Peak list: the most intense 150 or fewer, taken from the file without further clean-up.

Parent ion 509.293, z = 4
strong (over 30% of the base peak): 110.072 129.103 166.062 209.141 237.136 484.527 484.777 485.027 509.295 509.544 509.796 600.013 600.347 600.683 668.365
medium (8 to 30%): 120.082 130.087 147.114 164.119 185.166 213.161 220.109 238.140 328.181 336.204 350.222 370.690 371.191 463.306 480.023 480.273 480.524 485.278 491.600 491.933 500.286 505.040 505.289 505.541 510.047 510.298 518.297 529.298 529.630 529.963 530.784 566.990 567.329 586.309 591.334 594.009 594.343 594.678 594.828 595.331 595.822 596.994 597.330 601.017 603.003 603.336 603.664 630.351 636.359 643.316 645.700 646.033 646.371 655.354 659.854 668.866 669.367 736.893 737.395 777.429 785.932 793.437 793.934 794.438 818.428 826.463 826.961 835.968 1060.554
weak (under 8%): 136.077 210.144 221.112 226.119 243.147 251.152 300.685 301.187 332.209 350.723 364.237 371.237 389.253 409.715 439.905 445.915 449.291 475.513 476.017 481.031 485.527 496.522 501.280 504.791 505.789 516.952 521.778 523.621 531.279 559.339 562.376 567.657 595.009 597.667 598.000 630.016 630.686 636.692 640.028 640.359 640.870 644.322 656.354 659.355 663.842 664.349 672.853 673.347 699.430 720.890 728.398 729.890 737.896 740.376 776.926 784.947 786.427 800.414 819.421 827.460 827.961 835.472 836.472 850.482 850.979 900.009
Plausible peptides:
  VHVILHFKNKYHENKK, secure, 99%
Monoisotopic mass: 2033.1323 Da
Share of listed intensity explained: 72%
Bond coverage: 13 of 15
Protein: Calreticulin-3 (CALR3, Q96L12)
Residues: 144-159
Neutral mass: 2033.143 Da
Order taken from the database: N9-K10, N14-K15
Annotated peaks: 147.114: y1, 389.253: y3, 518.297: y4, 655.354: y5, 328.181: y5(2+), 818.428: y6, 409.715: y6(2+), 1060.554: y8, 530.784: y8(2+), 594.828: y9(2+), 668.365: y10(2+), 445.915: y10(3+), 736.893: y11(2+), 491.600: y11(3+), 793.437: y12(2+), 529.298: y12(3+), 566.990: y13(3+), 600.013: y14(3+), 645.700: y15(3+), 484.527: y15(4+), 237.136: b2, 336.204: b3, 449.291: b4, 562.376: b5, 699.430: b6, 350.222: b6(2+), 630.016: b15(3+), 129.103: y1-H2O, 130.087: y1-NH3, 500.286: y4-H2O, 800.414: y6-H2O, 521.778: y8-H2O(2+), 659.355: y10-H2O(2+), 659.854: y10-NH3(2+), 209.141: a2, 504.791: p-H2O(4+), 505.040: p-NH3(4+), 509.295: p(4+), 185.166: internal VI-CO, 213.161: internal VI, 243.147: internal KN, 251.152: internal LH, 364.237: internal ILH, 463.306: internal HVIL, 110.072: imm H, 120.082: imm F, 136.077: imm Y, 210.144: a2 iso1, 238.140: b2 iso1, 350.723: b6(2+) iso1, 484.777: y15(4+) iso1, 485.027: y15(4+) iso2, 485.278: y15(4+) iso3, 491.933: y11(3+) iso1, 505.289: p-NH3(4+) iso1, 505.541: p-NH3(4+) iso2, 505.789: p-NH3(4+) iso3, 509.544: p(4+) iso1, 509.796: p(4+) iso2, 510.047: p(4+) iso3, 529.630: y12(3+) iso1, 529.963: y12(3+) iso2, 567.329: y13(3+) iso1, 595.331: y9(2+) iso1, 600.347: y14(3+) iso1, 600.683: y14(3+) iso2, 601.017: y14(3+) iso3, 630.351: b15(3+) iso1, 630.686: b15(3+) iso2, 646.033: y15(3+) iso1, 646.371: y15(3+) iso2, 656.354: y5 iso1, 668.866: y10(2+) iso1, 669.367: y10(2+) iso2, 737.395: y11(2+) iso1, 737.896: y11(2+) iso2, 793.934: y12(2+) iso1, 794.438: y12(2+) iso2

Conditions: Organism(s): Homo sapiens. Enzyme used for proteolysis: trypsin. Acquired with HCD fragmentation.